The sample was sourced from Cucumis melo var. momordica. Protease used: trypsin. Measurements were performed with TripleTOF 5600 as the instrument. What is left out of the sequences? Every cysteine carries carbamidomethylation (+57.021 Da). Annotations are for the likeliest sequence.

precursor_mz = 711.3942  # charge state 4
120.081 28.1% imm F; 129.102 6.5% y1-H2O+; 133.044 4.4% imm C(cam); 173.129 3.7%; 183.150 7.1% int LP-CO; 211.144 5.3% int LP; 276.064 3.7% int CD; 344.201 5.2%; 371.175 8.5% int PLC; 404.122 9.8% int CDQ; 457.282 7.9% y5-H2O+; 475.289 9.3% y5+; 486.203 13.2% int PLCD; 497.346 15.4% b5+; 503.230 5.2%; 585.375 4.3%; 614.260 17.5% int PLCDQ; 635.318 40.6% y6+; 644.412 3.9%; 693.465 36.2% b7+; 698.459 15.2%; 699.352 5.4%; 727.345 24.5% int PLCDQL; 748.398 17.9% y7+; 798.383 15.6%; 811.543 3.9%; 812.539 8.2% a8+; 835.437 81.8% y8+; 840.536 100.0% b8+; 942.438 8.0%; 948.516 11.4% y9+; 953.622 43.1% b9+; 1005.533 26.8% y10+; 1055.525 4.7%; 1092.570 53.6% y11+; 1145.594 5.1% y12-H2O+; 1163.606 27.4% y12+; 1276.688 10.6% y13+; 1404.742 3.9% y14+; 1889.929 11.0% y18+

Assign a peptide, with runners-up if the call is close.
1. AALKLPVFLPLCDQLASGISLCGGTIK (secure, 99%)

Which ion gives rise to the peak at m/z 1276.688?
The peak at m/z 1276.688 is assigned to y13+, which represents the last 13 residues (LASGISLCGGTIK), charge 1+.

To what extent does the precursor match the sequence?
Calculated m/z 711.3947 implies an error of -0.7 ppm.